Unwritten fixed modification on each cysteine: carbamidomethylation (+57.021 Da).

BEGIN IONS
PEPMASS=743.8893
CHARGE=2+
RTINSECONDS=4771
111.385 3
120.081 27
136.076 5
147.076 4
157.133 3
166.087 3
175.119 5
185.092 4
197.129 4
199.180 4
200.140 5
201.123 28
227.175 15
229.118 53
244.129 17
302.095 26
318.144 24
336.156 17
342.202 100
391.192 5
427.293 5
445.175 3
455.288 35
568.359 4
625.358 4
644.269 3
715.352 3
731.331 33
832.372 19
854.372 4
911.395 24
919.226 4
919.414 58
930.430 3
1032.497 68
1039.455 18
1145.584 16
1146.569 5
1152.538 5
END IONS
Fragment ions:
m/z 175.12: y1 +R
m/z 391.19: y3 +ES
m/z 731.33: y6 +PQD
m/z 832.37: y7 +T
m/z 919.41: y8 +S
m/z 1032.50: y9 +I
m/z 1145.58: y10 +I
m/z 229.12: b2 +DI
m/z 342.20: b3 +L
m/z 455.29: b4 +I
m/z 201.12: a2
m/z 427.29: a4
m/z 199.18: int(IL-28)
m/z 227.18: int(IL)
Candidates, best first: {"DILIISTPQDESR": "99%"}
Modifications: none
Theoretical neutral mass: 1485.7675 Da
Precursor mass error: -2.3 ppm
Matched intensity: 67%
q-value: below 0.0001
Taxon: Liquorilactobacillus hordei
Observed mass: 1485.764 Da
Order not fixed by the main ion series: D1-I2, P8-D10, E11-S12
Probably mixed in: STFIQGSWNYER/2 at m/z 744.35, with b3 336.16, y7 911.40, y8 1039.46, y9 1152.54

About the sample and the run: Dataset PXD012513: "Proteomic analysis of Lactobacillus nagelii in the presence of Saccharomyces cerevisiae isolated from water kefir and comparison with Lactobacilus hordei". Sample details: organism: Liquorilactobacillus hordei; strain: TMW 1.1822; material: whole culture cells; treatment: none (single culture); time: 10 hour; medium: water kefir medium. The proteins had been digested by trypsin. Measured on Q Exactive HF (HCD).